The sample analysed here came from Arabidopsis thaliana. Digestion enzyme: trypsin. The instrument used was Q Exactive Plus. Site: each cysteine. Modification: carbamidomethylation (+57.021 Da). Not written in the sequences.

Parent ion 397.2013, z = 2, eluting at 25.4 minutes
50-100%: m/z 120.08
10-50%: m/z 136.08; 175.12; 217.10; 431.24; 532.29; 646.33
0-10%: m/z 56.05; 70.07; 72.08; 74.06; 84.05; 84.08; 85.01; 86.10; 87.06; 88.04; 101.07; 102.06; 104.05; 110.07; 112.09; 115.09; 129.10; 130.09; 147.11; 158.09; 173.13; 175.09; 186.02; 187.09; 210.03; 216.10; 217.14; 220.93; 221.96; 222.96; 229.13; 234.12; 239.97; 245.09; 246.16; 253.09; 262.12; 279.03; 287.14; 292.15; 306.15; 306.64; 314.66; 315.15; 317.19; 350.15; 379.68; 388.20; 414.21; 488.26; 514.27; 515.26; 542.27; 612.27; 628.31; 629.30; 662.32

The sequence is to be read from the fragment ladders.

Precursor (2+) at m/z 397.2013: neutral mass 792.388 Da.

The y-ion series, read from the C-terminus, with a start of 19.018 (water plus a proton):
y1 175.12: +156.10 = R
y2 246.16: +71.04 = A
y3 317.19: +71.03 = A
y4 431.24: +114.05 = N
y5 532.29: +101.05 = T
y6 646.33: +114.04 = N
The last y ion falls 147.07 short of MH+, which corresponds to F

The matched peptide is FNTNAAR, calculated mass 792.388 Da.

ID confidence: near certain, 99%
Fragment matches:
74.06 → immonium T
87.06 → immonium N
112.09 → immonium R-NH3
120.08 → immonium F
158.09 → y1-NH3
175.12 → y1
216.10 → NT internal
229.13 → y2-NH3
234.12 → a2
245.09 → b2-NH3
246.16 → y2
262.12 → b2
287.14 → TNA internal
314.66 → y6-H2O++
315.15 → y6-NH3++
317.19 → y3
414.21 → y4-NH3
431.24 → y4
514.27 → y5-H2O
515.26 → y5-NH3
532.29 → y5
628.31 → y6-H2O
629.30 → y6-NH3
646.33 → y6